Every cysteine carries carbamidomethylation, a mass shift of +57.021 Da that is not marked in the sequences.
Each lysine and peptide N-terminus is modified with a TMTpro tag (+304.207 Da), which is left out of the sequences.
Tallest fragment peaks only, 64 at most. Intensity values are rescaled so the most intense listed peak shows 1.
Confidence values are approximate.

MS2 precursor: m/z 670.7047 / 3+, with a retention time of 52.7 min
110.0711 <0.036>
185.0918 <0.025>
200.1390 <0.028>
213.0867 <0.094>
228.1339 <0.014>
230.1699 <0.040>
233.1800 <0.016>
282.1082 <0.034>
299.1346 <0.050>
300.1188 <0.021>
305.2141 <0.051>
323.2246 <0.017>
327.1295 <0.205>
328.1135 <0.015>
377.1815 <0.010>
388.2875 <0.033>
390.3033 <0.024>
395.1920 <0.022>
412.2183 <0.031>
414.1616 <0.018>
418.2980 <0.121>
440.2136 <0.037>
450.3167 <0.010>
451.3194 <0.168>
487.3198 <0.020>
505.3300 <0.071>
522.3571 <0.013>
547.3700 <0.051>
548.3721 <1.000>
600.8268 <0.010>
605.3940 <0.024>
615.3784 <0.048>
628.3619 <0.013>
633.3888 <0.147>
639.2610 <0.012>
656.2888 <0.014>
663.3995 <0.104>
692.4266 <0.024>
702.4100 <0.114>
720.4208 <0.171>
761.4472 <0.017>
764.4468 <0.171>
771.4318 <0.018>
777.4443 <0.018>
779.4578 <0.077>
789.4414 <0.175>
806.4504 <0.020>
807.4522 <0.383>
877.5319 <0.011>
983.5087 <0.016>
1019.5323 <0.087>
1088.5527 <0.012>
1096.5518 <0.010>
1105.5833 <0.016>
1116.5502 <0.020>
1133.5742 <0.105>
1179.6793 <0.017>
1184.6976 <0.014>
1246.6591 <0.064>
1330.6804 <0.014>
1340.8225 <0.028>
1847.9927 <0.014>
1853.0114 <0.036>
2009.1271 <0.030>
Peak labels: 185.0918 (int. SP); 200.1390 (int. NI-CO); 213.0867 (int. PD); 228.1339 (int. NI); 282.1082 (int. SPD-H2O); 300.1188 (int. SPD); 305.2141 (whole tag); 327.1295 (int. PDN); 390.3033 (a1); 414.1616 (int. SPDN); 418.2980 (b1); 440.2136 (int. PDNI); 451.3194 (y1); 487.3198 (b2-H2O); 505.3300 (b2); 548.3721 (y2); 605.3940 (a3); 615.3784 (b3-H2O); 633.3888 (b3); 656.2888 (int. PDNITD); 663.3995 (y3); 692.4266 (a4); 702.4100 (b4-H2O); 720.4208 (b4); 764.4468 (y4); 779.4578 (a5); 789.4414 (b5-H2O); 807.4522 (b5); 877.5319 (y5); 1019.5323 (b7); 1105.5833 (a8); 1116.5502 (b8-NH3); 1133.5742 (b8); 1246.6591 (b9); 1330.6804 (b10-NH3)
Suggested sequence: LSQSSPDNITDPK - 99%
Modified residues: only the fixed ones
Molecular formula: C74[13C]14H146N18[15N]4O30
Theoretical neutral mass: 2009.0926 Da
Precursor error: -0.2 ppm
Explained intensity: 85%
Bonds covered: 11 of 12
Protein: Calmodulin-regulated spectrin-associated protein 2 (Camsap2, D4AEC2)
Location: 578-590
Stretches of unproven order: P6-D7

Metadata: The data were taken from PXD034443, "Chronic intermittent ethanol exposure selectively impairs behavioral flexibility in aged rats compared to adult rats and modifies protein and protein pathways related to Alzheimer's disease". The sample comes from Rattus norvegicus. Sample details: material: hippocampus; time: young adult (8 weeks old at start); tmt mix: ethanol gavage and water gavage rats; fraction: 23. The proteins were cleaved with trypsin. The mass spectrometer used for acquisition was Q Exactive HF.